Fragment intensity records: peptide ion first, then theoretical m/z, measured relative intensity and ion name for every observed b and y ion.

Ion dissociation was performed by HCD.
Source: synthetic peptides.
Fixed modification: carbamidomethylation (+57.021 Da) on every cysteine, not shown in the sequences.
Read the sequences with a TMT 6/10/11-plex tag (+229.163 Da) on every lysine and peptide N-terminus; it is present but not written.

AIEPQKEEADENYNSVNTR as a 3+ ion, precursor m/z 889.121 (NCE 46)
175.119 30% [y1];
276.167 9% [y2];
301.207 100% [b1];
390.210 8% [y3];
414.291 41% [b2];
489.278 6% [y4];
543.334 47% [b3];
563.355 5% [b6++];
576.310 9% [y5];
627.877 6% [b7++];
640.387 4% [b4];
690.353 5% [y6];
692.398 6% [b8++];
727.916 2% [b9++];
768.445 5% [b5];
785.430 15% [b10++];
849.951 4% [b11++];
853.416 6% [y7];
906.973 5% [b12++];
949.458 1% [y14++];
967.459 8% [y8];
1096.502 15% [y9];
1211.529 3% [y10];
1282.566 4% [y11];
1411.608 3% [y12];
1540.651 2% [y13]

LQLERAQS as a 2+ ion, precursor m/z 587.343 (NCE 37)
106.050 3% [y1];
234.108 16% [y2];
305.146 5% [y3];
343.254 74% [b1];
435.274 79% [b5++];
461.247 41% [y4];
470.793 22% [b6++];
471.313 95% [b2];
534.822 100% [b7++];
584.397 75% [b3];
590.289 14% [y5];
703.373 29% [y6];
713.440 60% [b4];
831.432 73% [y7]

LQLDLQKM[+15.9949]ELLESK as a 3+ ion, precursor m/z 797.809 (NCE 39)
343.254 78% [b1];
376.276 48% [y1];
463.308 83% [y2];
471.313 61% [b2];
584.397 17% [b3];
592.350 43% [y3];
649.416 35% [b7++];
699.424 100% [b4];
705.434 43% [y4];
787.455 9% [b9++];
812.508 35% [b5];
818.518 26% [y5];
847.002 9% [y10++];
940.567 22% [b6];
947.561 17% [y6]

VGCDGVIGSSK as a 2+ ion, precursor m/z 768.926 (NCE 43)
329.239 75% [b1];
376.276 49% [y1];
386.260 32% [b2];
463.308 30% [y2];
546.291 13% [b3];
550.340 22% [y3];
607.361 71% [y4];
661.318 100% [b4];
718.339 67% [b5];
720.445 40% [y5];
817.408 42% [b6];
876.535 25% [y7];
930.492 9% [b7];
987.513 6% [b8];
1074.545 4% [b9];
1208.614 7% [y10]

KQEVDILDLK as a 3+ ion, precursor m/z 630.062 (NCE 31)
294.218 2% [b1++];
358.247 3% [b2++];
376.276 10% [y1];
422.768 19% [b3++];
472.302 14% [b4++];
489.360 30% [y2];
529.816 100% [b5++];
586.358 37% [b6++];
604.387 22% [y3];
642.900 30% [b7++];
700.414 64% [b8++];
717.471 18% [y4];
756.956 7% [b9++];
830.555 22% [y5];
945.582 7% [y6];
1044.650 4% [y7];
1058.625 2% [b5]

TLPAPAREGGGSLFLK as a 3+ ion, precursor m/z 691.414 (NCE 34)
331.218 87% [b1];
376.276 63% [y1];
444.302 100% [b2];
468.795 17% [b7++];
489.360 37% [y2];
533.316 7% [b8++];
541.355 3% [b3];
590.338 3% [b10++];
612.392 49% [b4];
618.849 3% [b11++];
636.428 34% [y3];
646.880 3% [y10++];
682.398 4% [y11++];
718.907 9% [b13++];
730.925 11% [y12++];
749.512 11% [y4];
766.443 3% [y13++];
780.482 6% [b6];
792.441 12% [b14++];
814.970 78% [y14++];
836.544 4% [y5];
848.983 7% [b15++];
871.512 21% [y15++];
893.566 4% [y6];
1007.609 7% [y8];
1136.651 7% [y9]

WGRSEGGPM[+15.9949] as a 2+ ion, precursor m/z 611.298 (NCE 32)
166.053 36% [y1];
263.106 95% [y2];
320.127 29% [y3];
358.706 12% [b4++];
377.149 12% [y4];
416.250 24% [b1];
423.227 73% [b5++];
451.738 14% [b6++];
473.271 8% [b2];
480.248 51% [b7++];
528.775 100% [b8++];
629.372 8% [b3];
716.404 5% [b4];
806.346 22% [y8];
845.447 15% [b5];
902.468 8% [b6];
959.490 34% [b7];
1056.542 10% [b8]

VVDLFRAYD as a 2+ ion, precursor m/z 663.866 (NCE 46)
297.108 4% [y2];
329.239 24% [b1];
428.307 10% [b2];
480.297 5% [b6++];
524.246 4% [y4];
543.334 100% [b3];
656.418 33% [b4];
671.315 4% [y5];
784.399 27% [y6];
803.486 10% [b5];
899.426 3% [y7];
998.494 3% [y8]

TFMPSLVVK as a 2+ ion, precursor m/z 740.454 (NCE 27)
331.218 30% [b1];
376.276 42% [y1];
436.294 4% [y6++];
475.344 24% [y2];
478.286 31% [b2];
501.815 2% [y7++];
574.413 13% [y3];
609.327 100% [b3];
687.497 4% [y4];
774.529 4% [y5];
793.412 4% [b5];
871.581 79% [y6];
906.496 8% [b6];
1002.622 14% [y7];
1005.564 12% [b7];
1104.632 14% [b8];
1149.690 12% [y8]

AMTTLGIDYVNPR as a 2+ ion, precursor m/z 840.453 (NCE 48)
175.119 57% [y1];
272.172 58% [y2];
301.207 100% [b1];
386.215 9% [y3];
432.248 53% [b2];
485.283 7% [y4];
533.295 39% [b3];
634.343 51% [b4];
648.346 53% [y5];
747.427 15% [b5];
763.373 4% [y6];
804.449 39% [b6];
917.533 3% [b7];
1032.560 17% [b8]